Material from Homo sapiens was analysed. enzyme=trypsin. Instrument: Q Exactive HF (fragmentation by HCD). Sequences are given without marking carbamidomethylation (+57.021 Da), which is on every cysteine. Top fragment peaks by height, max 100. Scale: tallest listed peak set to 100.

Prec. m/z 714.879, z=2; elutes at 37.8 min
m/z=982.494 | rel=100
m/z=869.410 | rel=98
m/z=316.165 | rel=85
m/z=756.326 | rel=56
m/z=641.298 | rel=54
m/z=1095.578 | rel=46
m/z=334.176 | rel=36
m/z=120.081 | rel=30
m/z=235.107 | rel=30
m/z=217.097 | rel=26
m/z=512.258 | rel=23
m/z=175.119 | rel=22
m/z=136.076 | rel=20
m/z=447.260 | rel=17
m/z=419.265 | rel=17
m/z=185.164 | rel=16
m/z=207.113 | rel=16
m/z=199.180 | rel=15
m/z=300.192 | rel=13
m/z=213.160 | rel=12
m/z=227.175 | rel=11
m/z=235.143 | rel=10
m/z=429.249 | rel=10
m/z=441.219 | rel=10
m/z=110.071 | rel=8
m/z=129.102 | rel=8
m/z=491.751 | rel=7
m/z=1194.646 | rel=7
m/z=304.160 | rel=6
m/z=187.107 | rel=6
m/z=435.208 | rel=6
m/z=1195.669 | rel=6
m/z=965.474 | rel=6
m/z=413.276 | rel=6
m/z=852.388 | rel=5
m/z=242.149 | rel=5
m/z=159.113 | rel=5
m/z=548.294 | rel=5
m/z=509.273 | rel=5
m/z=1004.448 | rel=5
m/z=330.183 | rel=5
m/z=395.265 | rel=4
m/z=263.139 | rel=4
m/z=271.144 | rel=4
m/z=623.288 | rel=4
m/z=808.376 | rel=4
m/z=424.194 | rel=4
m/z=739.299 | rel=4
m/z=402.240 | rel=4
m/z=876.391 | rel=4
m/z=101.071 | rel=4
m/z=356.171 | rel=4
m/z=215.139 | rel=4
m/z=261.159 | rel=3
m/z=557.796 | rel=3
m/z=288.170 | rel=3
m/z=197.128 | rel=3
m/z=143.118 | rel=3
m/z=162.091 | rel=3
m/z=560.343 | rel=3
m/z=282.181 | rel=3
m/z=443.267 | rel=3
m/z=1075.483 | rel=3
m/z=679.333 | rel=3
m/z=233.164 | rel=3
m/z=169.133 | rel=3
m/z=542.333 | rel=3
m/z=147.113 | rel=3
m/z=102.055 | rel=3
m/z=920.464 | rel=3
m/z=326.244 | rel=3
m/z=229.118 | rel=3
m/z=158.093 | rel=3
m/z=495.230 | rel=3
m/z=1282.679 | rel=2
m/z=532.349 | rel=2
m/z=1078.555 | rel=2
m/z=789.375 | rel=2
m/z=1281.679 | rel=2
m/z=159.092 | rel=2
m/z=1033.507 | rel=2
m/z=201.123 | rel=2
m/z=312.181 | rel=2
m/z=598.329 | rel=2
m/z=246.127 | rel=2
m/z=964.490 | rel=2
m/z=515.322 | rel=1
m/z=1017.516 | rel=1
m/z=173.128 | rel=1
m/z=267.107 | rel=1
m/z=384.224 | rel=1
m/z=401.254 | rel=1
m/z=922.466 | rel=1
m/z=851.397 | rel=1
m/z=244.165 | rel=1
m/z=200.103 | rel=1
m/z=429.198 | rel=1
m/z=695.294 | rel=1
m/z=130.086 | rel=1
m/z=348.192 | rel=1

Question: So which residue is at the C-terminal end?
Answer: The residue is arginine (R).

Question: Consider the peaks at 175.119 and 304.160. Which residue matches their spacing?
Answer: A residue mass of 129.043, that of glutamate (E), matches the observed gap of 129.041.

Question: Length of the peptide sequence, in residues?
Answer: A total of 12 residues.

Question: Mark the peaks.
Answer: 175.119: y1; 304.160: y2; 441.219: y3; 512.258: y4; 641.298: y5; 756.326: y6; 869.410: y7; 435.208: y7 2+; 982.494: y8; 491.751: y8 2+; 1095.578: y9; 548.294: y9 2+; 1194.646: y10; 1281.679: y11; 235.107: b2; 334.176: b3; 447.260: b4; 560.343: b5; 158.093: y1-NH3; 424.194: y3-NH3; 495.230: y4-NH3; 623.288: y5-H2O; 739.299: y6-NH3; 851.397: y7-H2O; 852.388: y7-NH3; 964.490: y8-H2O; 965.474: y8-NH3; 1078.555: y9-NH3; 217.097: b2-H2O; 316.165: b3-H2O; 429.249: b4-H2O; 542.333: b5-H2O; 207.113: a2; 419.265: a4; 532.349: a5; 159.113: int. SV-CO; 185.164: int. VI-CO; 187.107: int. SV; 199.180: int. II-CO; 201.123: int. LD-CO; 213.160: int. VI; 227.175: int. II; 229.118: int. LD; 267.107: int. HE; 282.181: int. SVI-H2O; 300.192: int. SVI; 326.244: int. VII; 413.276: int. SVII; 429.198: int. LDEA; 102.055: E immonium; 110.071: H immonium; 120.081: F immonium; 1282.679: y11 isotope

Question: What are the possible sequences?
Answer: FSVIILDEAHER (almost certain)